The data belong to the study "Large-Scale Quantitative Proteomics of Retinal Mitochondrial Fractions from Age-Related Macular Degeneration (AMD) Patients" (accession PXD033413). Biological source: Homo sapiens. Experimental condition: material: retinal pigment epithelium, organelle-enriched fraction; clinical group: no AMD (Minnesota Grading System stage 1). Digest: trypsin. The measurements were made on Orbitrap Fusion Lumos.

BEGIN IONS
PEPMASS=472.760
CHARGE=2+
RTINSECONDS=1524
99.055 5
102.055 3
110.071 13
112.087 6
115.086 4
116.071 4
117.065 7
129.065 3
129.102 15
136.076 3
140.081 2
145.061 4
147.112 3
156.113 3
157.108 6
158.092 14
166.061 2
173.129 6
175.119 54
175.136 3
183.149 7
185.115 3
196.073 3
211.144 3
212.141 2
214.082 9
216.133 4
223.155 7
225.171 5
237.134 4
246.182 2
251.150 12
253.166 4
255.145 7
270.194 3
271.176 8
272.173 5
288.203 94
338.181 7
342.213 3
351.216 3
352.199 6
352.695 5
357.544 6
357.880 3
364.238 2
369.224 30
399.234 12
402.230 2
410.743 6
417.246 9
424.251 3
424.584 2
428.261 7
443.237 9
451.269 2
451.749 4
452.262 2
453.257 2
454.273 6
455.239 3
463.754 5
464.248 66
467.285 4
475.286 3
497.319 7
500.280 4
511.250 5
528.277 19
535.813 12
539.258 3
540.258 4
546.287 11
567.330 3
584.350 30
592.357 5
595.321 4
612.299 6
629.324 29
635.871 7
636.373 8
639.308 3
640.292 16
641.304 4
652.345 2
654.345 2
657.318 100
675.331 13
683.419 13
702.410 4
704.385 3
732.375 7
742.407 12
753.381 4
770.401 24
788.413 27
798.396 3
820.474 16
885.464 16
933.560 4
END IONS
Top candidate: RIEEEIR
Match probability: 0.70
Also possible: RLEEELR (confidence 0.20); RLEEEIR (confidence 0.05)
Interpreted peaks, assuming the first: 175.119: y1, 288.203: y2, 417.246: y3, 546.287: y4, 675.331: y5, 788.413: y6, 270.194: b2, 399.234: b3, 528.277: b4, 657.318: b5, 770.401: b6, 157.108: y1-H2O, 158.092: y1-NH3, 271.176: y2-NH3, 253.166: b2-NH3, 511.250: b4-NH3, 639.308: b5-H2O, 640.292: b5-NH3, 753.381: b6-NH3, 500.280: a4, 629.324: a5, 742.407: a6, 463.754: p-H2O++, 464.248: p-NH3++, 102.055: imm E, 112.087: imm R-NH3